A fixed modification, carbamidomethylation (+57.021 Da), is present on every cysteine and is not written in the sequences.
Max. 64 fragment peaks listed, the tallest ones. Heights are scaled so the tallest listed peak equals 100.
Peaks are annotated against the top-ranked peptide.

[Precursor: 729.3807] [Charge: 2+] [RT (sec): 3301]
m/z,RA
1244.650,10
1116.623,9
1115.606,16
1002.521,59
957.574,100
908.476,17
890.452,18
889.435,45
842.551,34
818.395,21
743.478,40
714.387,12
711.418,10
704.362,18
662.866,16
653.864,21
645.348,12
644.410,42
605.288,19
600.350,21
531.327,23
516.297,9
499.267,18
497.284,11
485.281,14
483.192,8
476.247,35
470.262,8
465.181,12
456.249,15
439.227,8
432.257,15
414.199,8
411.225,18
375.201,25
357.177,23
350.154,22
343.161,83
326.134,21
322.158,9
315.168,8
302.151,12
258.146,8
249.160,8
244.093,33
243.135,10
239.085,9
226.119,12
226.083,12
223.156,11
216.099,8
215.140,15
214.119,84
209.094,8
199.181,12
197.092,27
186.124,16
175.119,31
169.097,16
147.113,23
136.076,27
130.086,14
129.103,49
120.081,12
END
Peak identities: 147.113: y1 +K, 375.201: y4 +GGN, 476.247: y5 +T, 605.288: y6 +E, 704.362: y7 +V, 818.395: y8 +N, 889.435: y9 +A, 1002.521: y10 +L, 1115.606: y11 +I, 1244.650: y12 +E, 214.119: b2 +VN, 343.161: b3 +E, 456.249: b4 +I, 129.103: y1-H2O, 130.086: y1-NH3, 197.092: b2-NH3, 326.134: b3-NH3, 186.124: a2, 315.168: a3, 216.099: internal TGG, 357.177: internal NEI, 414.199: internal ANVE, 470.262: internal NEIL
Proposed peptide: VNEILANVETGGNK [0.99]
Mods: none
Formula: C61H104N18O23
Precursor error: -3.7 ppm
Bond coverage: 10 of 13

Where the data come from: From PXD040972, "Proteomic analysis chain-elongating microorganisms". Sample conditions: organism: Clostridium kluyveri-dominated enrichment culture; material: cell pellet; medium: mineral medium. Digestion protease: trypsin. MS/MS on Q Exactive, fragmentation by HCD.